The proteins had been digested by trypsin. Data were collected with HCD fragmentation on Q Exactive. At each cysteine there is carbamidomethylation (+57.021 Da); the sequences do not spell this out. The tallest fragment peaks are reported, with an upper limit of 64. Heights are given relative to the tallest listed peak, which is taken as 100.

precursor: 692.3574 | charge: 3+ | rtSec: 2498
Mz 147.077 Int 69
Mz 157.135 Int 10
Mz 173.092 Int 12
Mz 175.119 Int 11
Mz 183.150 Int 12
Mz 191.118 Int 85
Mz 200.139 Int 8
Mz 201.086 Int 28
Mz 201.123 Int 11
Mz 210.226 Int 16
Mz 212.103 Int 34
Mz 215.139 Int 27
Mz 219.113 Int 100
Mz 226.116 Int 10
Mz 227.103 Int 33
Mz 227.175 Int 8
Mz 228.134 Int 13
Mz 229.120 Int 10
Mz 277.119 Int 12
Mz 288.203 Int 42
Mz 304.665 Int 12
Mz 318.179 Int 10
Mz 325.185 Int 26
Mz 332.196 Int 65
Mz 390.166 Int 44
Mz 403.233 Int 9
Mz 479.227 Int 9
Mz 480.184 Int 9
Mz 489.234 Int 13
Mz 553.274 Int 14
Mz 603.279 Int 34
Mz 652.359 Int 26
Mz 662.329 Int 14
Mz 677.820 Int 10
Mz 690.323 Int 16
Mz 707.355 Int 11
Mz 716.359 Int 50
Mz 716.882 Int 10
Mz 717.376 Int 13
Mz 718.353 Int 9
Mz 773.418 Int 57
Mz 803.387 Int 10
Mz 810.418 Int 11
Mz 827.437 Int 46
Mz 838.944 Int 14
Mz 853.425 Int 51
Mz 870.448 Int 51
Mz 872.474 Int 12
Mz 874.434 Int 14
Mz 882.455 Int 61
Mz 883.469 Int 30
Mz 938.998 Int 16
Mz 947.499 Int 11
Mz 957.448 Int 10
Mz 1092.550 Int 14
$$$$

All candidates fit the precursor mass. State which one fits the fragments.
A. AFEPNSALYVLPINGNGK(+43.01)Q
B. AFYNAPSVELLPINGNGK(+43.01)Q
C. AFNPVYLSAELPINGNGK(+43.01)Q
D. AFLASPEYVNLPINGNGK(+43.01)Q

The answer is D, AFLASPEYVNLPINGNGK(+43.01)Q. Count the b and y ions that match: 6 for A, 6 for B, 6 for C and 9 for D.

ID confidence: 0.90
Fragment assignments:
147.08 → y1
191.12 → a2
219.11 → b2
318.18 → y2
325.19 → int. NLP
332.20 → b3
390.17 → int. PEY
403.23 → b4
489.23 → y4
553.27 → int. PINGNG
603.28 → int. PEYVN
716.36 → b7
853.43 → y8-NH3
870.45 → y8
1092.55 → b10